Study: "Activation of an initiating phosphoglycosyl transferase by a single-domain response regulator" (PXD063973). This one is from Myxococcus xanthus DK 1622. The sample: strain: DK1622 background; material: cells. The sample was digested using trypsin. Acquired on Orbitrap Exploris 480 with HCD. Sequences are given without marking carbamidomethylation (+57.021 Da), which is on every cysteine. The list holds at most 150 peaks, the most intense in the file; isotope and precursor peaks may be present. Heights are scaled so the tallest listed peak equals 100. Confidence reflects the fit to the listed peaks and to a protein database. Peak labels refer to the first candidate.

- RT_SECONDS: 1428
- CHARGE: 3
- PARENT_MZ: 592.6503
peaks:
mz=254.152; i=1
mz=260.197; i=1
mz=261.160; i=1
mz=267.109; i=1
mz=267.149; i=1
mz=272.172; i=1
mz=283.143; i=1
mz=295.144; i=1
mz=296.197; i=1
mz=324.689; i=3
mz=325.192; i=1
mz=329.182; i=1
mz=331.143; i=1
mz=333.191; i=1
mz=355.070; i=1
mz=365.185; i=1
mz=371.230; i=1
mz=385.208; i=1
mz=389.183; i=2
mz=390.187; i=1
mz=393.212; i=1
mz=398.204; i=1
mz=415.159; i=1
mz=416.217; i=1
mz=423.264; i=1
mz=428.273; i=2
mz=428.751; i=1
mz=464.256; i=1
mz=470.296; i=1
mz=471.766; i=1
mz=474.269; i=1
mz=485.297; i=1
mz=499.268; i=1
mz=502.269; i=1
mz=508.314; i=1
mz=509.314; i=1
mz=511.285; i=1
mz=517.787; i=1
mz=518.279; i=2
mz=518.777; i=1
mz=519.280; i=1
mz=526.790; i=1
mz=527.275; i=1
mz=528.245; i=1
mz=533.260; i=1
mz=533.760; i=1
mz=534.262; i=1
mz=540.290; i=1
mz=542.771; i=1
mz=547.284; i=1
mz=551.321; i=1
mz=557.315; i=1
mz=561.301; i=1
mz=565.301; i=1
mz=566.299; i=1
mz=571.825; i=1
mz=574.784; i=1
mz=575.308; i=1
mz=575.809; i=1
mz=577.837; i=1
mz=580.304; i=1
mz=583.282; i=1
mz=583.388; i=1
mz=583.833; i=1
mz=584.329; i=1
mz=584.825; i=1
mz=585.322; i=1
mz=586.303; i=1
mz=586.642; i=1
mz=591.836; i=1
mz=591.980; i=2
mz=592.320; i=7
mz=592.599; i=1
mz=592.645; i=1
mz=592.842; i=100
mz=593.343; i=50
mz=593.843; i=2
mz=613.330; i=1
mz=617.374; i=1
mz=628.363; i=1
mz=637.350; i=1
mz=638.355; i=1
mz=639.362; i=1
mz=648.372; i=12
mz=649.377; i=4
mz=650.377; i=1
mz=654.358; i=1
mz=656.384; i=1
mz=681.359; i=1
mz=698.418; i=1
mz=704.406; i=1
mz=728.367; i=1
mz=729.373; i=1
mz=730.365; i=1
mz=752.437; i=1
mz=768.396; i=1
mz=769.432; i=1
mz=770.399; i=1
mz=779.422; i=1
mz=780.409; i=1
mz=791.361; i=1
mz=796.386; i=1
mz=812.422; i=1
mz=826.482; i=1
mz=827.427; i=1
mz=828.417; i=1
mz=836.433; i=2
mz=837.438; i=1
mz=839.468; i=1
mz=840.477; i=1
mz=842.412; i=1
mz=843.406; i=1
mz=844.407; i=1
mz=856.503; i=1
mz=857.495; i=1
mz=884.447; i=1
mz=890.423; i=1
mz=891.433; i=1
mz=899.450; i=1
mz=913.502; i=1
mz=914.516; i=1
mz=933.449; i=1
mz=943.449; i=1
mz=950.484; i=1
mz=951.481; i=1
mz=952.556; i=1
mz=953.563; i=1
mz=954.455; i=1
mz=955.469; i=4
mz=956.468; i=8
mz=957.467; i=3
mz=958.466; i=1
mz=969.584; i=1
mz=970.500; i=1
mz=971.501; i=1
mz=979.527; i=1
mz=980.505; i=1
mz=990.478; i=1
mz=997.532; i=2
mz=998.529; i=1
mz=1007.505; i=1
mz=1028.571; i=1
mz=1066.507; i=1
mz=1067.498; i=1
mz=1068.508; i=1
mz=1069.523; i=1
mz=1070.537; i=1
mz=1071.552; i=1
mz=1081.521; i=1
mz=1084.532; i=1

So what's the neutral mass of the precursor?
Computed: 1774.929 Da. Method: (m/z − 1.00728) × 3.

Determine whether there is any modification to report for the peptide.
No, there is none to report.

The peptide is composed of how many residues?
Length: 16 residues.

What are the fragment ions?
y2 +LK 260.197
y3 +Y 423.264
y4 +Q 551.321
y5 +P 648.372
y5++ 324.689
y6 +M 779.422
y7 +G 836.433
y8 +N 950.484
y9 +G 1007.505
b3 +IKE 371.230
b4 +V 470.296
b5 +L 583.388
b6 +D 698.418
b7 +A 769.432
b8 +G 826.482
b10 +NG 997.532
b10++ 499.268
y8-NH3 933.449
y9-NH3 990.478
b10-H2O 979.527
b10-NH3 980.505
int(PQY) 389.183
int(PQYL) 502.269
y5++ isotope 325.192
int(PQY) isotope 390.187
y5 isotope 649.377
y5 2nd isotope 650.377
y7 isotope 837.438
y8 isotope 951.481
b10 isotope 998.529

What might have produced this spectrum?
IKEVLDAGNGMPQYLK
Match probability: 0.99

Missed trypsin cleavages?
Cleavage did not occur after K2; the total is 1.

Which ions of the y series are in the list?
y2, y3, y4, y5, y6, y7, y8 and y9.